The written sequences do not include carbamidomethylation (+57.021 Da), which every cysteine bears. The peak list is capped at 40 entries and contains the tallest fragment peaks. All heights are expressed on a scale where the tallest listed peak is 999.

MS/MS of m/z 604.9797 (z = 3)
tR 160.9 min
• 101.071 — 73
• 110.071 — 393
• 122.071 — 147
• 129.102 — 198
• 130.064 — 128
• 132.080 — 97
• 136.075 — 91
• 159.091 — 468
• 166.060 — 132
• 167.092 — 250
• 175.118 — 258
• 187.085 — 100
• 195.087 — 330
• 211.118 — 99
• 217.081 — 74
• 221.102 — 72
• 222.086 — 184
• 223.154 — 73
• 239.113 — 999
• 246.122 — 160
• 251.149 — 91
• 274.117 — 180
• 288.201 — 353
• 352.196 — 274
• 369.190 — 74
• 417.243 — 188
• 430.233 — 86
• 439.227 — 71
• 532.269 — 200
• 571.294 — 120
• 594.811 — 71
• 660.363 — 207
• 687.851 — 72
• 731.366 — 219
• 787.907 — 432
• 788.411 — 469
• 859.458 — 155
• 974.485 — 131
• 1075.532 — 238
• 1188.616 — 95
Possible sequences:
1) THLSWLTDAQKDEIR (firm, 99%)
Mods: none | Elemental formula: C79H125N23O26 | Monoisotopic mass: 1811.9166 Da | Error: +0.4 ppm | Matched intensity: 79% | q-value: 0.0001 | Order taken from the database: A9-Q10
Explained peaks: imm. Q (101.071) | imm. H (110.071) | imm. W (159.091) | y1 (175.118) | a2 (211.118) | internal TD (217.081) | b2-H2O (221.102) | internal HL-CO (223.154) | b2 (239.113) | internal SW-CO (246.122) | internal HL (251.149) | internal SW (274.117) | y2 (288.201) | b3 (352.196) | y3 (417.243) | y7(2+) (430.233) | b4 (439.227) | y4 (532.269) | y14(3+) (571.294) | y10(2+) (594.811) | y5 (660.363) | y11(2+) (687.851) | y12(2+) (731.366) | y13(2+) (787.907) | y13(2+) 13C (788.411) | y7 (859.458) | y8 (974.485) | y9 (1075.532) | y10 (1188.616)

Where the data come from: Source organism: Brugia malayi. The sample: material: whole worms; time: adult male; treatment: PNGase F deglycosylation in 18O water; extract: total tryptic peptides (no enrichment). The sample was digested using trypsin. The experiment used Q Exactive as its mass spectrometer.